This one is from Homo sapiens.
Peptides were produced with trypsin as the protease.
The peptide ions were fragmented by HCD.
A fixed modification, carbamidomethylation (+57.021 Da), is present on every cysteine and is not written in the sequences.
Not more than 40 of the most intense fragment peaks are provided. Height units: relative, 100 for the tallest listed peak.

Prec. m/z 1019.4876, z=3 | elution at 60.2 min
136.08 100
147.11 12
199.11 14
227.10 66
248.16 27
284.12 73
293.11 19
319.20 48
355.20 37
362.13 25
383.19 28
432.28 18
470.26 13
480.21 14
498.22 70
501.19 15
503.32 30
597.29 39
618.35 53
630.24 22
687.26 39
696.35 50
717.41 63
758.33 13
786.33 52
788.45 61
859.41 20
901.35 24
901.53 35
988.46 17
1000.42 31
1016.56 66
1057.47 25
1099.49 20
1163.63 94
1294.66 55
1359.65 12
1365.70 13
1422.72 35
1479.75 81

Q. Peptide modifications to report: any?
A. Yes, the following: cyclisation to pyroglutamate on the N-terminus.

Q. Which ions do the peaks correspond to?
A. 147.11 y1+, 248.16 y2+, 319.20 y3+, 432.28 y4+, 503.32 y5+, 618.35 y6+, 717.41 y7+, 788.45 y8+, 901.53 y9+, 1016.56 y10+, 1163.63 y11+, 1294.66 y12+, 1365.70 y13+, 1422.72 y14+, 1479.75 y15+, 501.19 b4+, 630.24 b5+, 687.26 b6+, 786.33 b7+, 901.35 b8+, 1000.42 b9+, 1099.49 b10+, 758.33 a7+, 199.11 PE-CO internal, 227.10 PE internal, 284.12 PEG internal, 293.11 EY internal, 383.19 PEGV internal, 498.22 PEGVD internal, 597.29 PEGVDV internal, 136.08 imm Y

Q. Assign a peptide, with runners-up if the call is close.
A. [-17.0265]-QEYPEGVDVVYESVGGAMFDLAVDALATK, very high, 99%

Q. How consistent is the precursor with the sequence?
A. The error is +1.2 ppm, given a calculated m/z of 1019.4864.

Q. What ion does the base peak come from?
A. The peak at m/z 136.08 comes from imm Y, that is, the immonium ion of tyrosine.

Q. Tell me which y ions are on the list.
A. y1, y2, y3, y4, y5, y6, y7, y8, y9, y10, y11, y12, y13, y14 and y15.

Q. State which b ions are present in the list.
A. b4, b5, b6, b7, b8, b9 and b10.